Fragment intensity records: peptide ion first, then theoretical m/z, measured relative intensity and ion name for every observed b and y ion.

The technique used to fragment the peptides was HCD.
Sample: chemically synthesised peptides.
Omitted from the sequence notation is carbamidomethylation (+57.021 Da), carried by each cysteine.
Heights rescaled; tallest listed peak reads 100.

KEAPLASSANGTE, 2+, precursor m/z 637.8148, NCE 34
#1 m_z=148.0604 y=100 ann=y1
#2 m_z=249.1081 y=54 ann=y2
#3 m_z=258.1448 y=12 ann=b2
#4 m_z=305.6816 y=4 ann=b6++
#5 m_z=306.1296 y=11 ann=y3
#6 m_z=329.1819 y=62 ann=b3
#7 m_z=349.1976 y=1 ann=b7++
#8 m_z=392.7136 y=1 ann=b8++
#9 m_z=420.1725 y=8 ann=y4
#10 m_z=426.2347 y=3 ann=b4
#11 m_z=485.2536 y=2 ann=b10++
#12 m_z=491.2096 y=2 ann=y5
#13 m_z=513.7643 y=16 ann=b11++
#14 m_z=539.3188 y=29 ann=b5
#15 m_z=564.2882 y=2 ann=b12++
#16 m_z=578.2416 y=3 ann=y6
#17 m_z=610.3559 y=36 ann=b6
#18 m_z=665.2737 y=3 ann=y7
#19 m_z=697.3879 y=15 ann=b7
#20 m_z=736.3108 y=2 ann=y8
#21 m_z=784.4199 y=10 ann=b8
#22 m_z=849.3948 y=1 ann=y9
#23 m_z=855.4570 y=14 ann=b9
#24 m_z=946.4476 y=4 ann=y10
#25 m_z=969.5000 y=12 ann=b10
#26 m_z=1017.4847 y=1 ann=y11
#27 m_z=1026.5215 y=8 ann=b11
#28 m_z=1127.5691 y=3 ann=b12
#29 m_z=1146.5273 y=1 ann=y12

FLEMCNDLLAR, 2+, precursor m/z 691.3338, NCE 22
#1 m_z=175.1190 y=14 ann=y1
#2 m_z=246.1561 y=35 ann=y2
#3 m_z=261.1598 y=89 ann=b2
#4 m_z=359.2401 y=23 ann=y3
#5 m_z=390.2024 y=66 ann=b3
#6 m_z=431.2160 y=6 ann=y7++
#7 m_z=472.3242 y=12 ann=y4
#8 m_z=496.7362 y=9 ann=y8++
#9 m_z=521.2429 y=16 ann=b4
#10 m_z=561.2575 y=52 ann=y9++
#11 m_z=587.3511 y=10 ann=y5
#12 m_z=617.7996 y=23 ann=y10++
#13 m_z=681.2735 y=7 ann=b5
#14 m_z=701.3940 y=29 ann=y6
#15 m_z=795.3164 y=2 ann=b6
#16 m_z=861.4247 y=70 ann=y7
#17 m_z=910.3433 y=5 ann=b7
#18 m_z=992.4652 y=80 ann=y8
#19 m_z=1023.4274 y=5 ann=b8
#20 m_z=1121.5078 y=100 ann=y9
#21 m_z=1136.5115 y=7 ann=b9
#22 m_z=1207.5486 y=4 ann=b10
#23 m_z=1234.5918 y=3 ann=y10

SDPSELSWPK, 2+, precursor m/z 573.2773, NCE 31
#1 m_z=147.1128 y=2 ann=y1
#2 m_z=203.0663 y=9 ann=b2
#3 m_z=244.1656 y=18 ann=y2
#4 m_z=300.1190 y=1 ann=b3
#5 m_z=430.2449 y=4 ann=y3
#6 m_z=472.2478 y=100 ann=y8++
#7 m_z=516.1936 y=1 ann=b5
#8 m_z=517.2769 y=7 ann=y4
#9 m_z=529.7613 y=1 ann=y9++
#10 m_z=629.2777 y=1 ann=b6
#11 m_z=630.3610 y=10 ann=y5
#12 m_z=759.4036 y=13 ann=y6
#13 m_z=846.4356 y=30 ann=y7
#14 m_z=943.4883 y=25 ann=y8

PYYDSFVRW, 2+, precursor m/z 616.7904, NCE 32
#1 m_z=205.0972 y=10 ann=y1
#2 m_z=261.1234 y=36 ann=b2
#3 m_z=361.1983 y=5 ann=y2
#4 m_z=424.1867 y=4 ann=b3
#5 m_z=460.2667 y=4 ann=y3
#6 m_z=514.7454 y=2 ann=b8++
#7 m_z=539.2136 y=5 ann=b4
#8 m_z=607.3351 y=7 ann=y4
#9 m_z=626.2457 y=1 ann=b5
#10 m_z=694.3671 y=42 ann=y5
#11 m_z=809.3940 y=40 ann=y6
#12 m_z=972.4574 y=100 ann=y7
#13 m_z=1135.5208 y=53 ann=y8

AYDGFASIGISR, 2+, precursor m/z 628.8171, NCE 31
#1 m_z=175.1190 y=8 ann=y1
#2 m_z=235.1077 y=30 ann=b2
#3 m_z=262.1510 y=13 ann=y2
#4 m_z=350.1347 y=15 ann=b3
#5 m_z=375.2350 y=5 ann=y3
#6 m_z=407.1561 y=7 ann=b4
#7 m_z=432.2565 y=37 ann=y4
#8 m_z=545.3406 y=19 ann=y5
#9 m_z=554.2245 y=4 ann=b5
#10 m_z=625.2617 y=1 ann=b6
#11 m_z=632.3726 y=61 ann=y6
#12 m_z=703.4097 y=100 ann=y7
#13 m_z=712.2937 y=1 ann=b7
#14 m_z=850.4781 y=23 ann=y8
#15 m_z=907.4996 y=60 ann=y9
#16 m_z=1022.5266 y=95 ann=y10
#17 m_z=1185.5898 y=1 ann=y11

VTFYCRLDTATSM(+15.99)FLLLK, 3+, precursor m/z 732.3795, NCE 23
#1 m_z=147.1128 y=14 ann=y1
#2 m_z=201.1234 y=40 ann=b2
#3 m_z=260.1969 y=7 ann=y2
#4 m_z=484.7779 y=8 ann=y8++
#5 m_z=520.2964 y=8 ann=y9++
#6 m_z=578.7764 y=11 ann=b9++
#7 m_z=842.9417 y=23 ann=y14++
#8 m_z=855.3867 y=9 ann=b14++
#9 m_z=867.5009 y=16 ann=y7
#10 m_z=911.9288 y=7 ann=b15++
#11 m_z=924.4733 y=39 ann=y15++
#12 m_z=968.5485 y=18 ann=y8
#13 m_z=998.0076 y=100 ann=y16++
#14 m_z=1048.5314 y=28 ann=y17++
#15 m_z=1140.6333 y=9 ann=y10